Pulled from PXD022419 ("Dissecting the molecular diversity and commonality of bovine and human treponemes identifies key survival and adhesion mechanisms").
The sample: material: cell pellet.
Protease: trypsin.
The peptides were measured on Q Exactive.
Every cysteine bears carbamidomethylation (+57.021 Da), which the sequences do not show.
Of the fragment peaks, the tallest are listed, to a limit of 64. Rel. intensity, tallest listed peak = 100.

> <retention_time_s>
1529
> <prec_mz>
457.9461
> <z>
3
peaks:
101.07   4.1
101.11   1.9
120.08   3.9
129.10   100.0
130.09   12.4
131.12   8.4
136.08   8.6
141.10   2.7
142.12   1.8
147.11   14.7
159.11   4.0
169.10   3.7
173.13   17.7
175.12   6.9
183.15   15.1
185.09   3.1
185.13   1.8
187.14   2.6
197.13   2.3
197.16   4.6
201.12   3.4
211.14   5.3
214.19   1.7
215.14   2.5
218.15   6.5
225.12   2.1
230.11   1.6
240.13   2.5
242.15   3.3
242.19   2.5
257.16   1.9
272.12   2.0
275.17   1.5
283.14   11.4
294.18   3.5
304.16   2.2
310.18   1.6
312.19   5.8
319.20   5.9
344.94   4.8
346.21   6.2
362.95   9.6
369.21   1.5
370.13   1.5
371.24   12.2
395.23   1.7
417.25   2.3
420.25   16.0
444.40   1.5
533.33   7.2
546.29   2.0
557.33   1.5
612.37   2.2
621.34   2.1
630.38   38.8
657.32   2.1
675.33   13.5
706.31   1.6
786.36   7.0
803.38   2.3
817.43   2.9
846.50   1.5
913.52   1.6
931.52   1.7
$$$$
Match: KLTVDGKPITTAK (0.99)
PTMs: none
Error: +2.3 ppm
Share of listed intensity explained: 52%
Bonds covered: 8 of 12
Precursor neutral mass: 1370.816 Da
Order not fixed by the main ion series: K1-L2, T3-D5, G6-K7
Matched peaks:
147.11 y1
218.15 y2
319.20 y3
420.25 y4
533.33 y5
630.38 y6
242.19 b2
557.33 b5
129.10 y1-H2O
130.09 y1-NH3
201.12 y2-NH3
612.37 y6-H2O
101.11 a1
214.19 a2
272.12 int. VDG
294.18 int. PIT-H2O
312.19 int. PIT